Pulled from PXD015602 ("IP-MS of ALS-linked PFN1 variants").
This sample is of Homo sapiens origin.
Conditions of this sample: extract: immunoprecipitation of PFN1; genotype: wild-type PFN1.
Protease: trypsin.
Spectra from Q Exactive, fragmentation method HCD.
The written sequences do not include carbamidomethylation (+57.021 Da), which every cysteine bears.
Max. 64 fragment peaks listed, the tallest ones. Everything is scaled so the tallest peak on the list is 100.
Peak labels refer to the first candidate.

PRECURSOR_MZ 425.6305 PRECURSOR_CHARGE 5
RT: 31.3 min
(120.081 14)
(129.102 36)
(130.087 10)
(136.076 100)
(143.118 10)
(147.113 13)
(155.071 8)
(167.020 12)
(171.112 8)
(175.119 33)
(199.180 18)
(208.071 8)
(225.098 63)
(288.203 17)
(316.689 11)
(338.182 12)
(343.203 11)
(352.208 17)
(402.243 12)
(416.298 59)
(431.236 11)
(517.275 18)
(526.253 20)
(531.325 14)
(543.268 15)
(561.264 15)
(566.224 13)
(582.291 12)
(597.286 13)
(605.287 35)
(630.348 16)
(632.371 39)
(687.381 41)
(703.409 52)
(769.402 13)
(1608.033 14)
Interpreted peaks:
- y1, 147.113
- y3, 416.298
- y4, 531.325
- y5, 632.371
- y5++, 316.689
- y6, 703.409
- y6++, 352.208
- b3, 338.182
- b9++, 526.253
- y1-H2O, 129.102
- y1-NH3, 130.087
- y6-H2O++, 343.203
Proposed peptide: ISHM[+15.9949]PSRPELSAVATDLRK
Confidence: good
Modified residues: oxidation on M4 | Calculated mass: 2123.1157 Da | Bond coverage: 7 of 18 | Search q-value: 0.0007 | Protein match: Rho-related GTP-binding protein RhoE (RND3, P61587) | Residues: 217-235 | Observed mass: 2123.116 Da